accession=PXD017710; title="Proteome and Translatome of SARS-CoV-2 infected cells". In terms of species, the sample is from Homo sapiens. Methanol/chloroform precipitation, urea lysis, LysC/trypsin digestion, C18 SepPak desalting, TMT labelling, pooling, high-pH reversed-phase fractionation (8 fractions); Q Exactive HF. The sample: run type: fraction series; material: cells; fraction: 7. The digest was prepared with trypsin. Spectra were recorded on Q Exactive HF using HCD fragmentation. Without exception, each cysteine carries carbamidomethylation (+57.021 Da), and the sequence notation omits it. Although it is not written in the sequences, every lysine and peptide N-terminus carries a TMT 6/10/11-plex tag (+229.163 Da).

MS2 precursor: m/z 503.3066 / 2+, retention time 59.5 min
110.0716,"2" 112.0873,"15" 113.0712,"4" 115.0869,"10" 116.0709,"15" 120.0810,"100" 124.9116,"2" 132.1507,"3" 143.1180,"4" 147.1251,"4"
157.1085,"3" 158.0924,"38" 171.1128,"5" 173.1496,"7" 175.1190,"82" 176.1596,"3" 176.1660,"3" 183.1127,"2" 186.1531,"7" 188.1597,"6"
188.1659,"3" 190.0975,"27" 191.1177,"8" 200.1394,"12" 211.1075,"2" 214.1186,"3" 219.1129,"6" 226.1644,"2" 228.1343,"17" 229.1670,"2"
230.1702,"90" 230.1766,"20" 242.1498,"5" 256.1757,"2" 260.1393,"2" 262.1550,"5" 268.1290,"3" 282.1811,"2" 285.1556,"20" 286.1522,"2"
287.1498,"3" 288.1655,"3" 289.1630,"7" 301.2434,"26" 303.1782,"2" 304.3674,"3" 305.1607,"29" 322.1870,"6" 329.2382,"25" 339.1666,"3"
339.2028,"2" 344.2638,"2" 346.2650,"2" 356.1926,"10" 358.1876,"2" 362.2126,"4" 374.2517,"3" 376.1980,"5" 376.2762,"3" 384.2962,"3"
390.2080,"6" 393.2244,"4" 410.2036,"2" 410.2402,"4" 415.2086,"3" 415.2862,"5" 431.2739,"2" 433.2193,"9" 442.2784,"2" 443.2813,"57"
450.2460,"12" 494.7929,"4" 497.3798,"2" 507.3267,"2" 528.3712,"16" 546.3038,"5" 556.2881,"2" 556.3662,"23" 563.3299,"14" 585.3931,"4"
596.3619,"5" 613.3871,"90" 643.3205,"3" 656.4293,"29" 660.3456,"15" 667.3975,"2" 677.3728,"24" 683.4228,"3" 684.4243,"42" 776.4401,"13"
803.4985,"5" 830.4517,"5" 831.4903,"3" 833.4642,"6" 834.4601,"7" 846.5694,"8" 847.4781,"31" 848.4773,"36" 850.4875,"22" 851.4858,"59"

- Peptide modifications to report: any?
  No modifications to list.

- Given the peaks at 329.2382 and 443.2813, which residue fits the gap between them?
  The difference is 114.0431, which corresponds to asparagine (N), residue mass 114.0429.

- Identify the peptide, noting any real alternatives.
  VNLGAFR
Reliability: 99%

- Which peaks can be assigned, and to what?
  {"175.1190": "y1 +R", "322.1870": "y2 +F", "393.2244": "y3 +A", "450.2460": "y4 +G", "563.3299": "y5 +L", "677.3728": "y6 +N", "329.2382": "b1 +V", "443.2813": "b2 +N", "556.3662": "b3 +L", "613.3871": "b4 +G", "684.4243": "b5 +A", "831.4903": "b6 +F", "157.1085": "y1-H2O", "158.0924": "y1-NH3", "305.1607": "y2-NH3", "376.1980": "y3-NH3", "433.2193": "y4-NH3", "546.3038": "y5-NH3", "660.3456": "y6-NH3", "596.3619": "b4-NH3", "667.3975": "b5-NH3", "301.2434": "a1", "415.2862": "a2", "528.3712": "a3", "585.3931": "a4", "656.4293": "a5", "803.4985": "a6", "494.7929": "prec-NH3^2", "143.1180": "int LG-CO", "171.1128": "int LG", "191.1177": "int AF-CO", "200.1394": "int NL-CO", "219.1129": "int AF", "228.1343": "int NL", "242.1498": "int LGA", "285.1556": "int NLG", "356.1926": "int NLGA", "112.0873": "immonium R-NH3", "120.0810": "immonium F", "230.1702": "intact tag"}